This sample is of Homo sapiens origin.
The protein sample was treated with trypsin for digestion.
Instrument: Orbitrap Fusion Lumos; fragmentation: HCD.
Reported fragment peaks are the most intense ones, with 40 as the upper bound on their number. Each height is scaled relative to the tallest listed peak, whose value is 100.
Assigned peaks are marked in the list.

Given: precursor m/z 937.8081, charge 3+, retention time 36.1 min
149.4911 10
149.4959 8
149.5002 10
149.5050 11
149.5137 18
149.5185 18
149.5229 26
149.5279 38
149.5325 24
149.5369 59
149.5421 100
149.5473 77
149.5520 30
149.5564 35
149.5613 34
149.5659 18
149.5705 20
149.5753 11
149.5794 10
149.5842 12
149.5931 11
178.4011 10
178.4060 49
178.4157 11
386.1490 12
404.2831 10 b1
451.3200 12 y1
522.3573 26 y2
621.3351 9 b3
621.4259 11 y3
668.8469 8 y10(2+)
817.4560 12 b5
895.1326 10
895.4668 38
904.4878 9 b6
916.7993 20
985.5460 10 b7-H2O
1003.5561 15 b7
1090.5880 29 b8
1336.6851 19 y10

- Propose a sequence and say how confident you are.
  [+304.2071]-VC[+57.0215]GPVSVSPC[+57.0215]QPDSGAC[+57.0215]QVAK[+304.2071]
Estimated probability: 0.99

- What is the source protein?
  Cation-independent mannose-6-phosphate receptor (IGF2R, P11717), residues 663 to 683.

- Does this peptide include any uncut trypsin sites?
  It has none.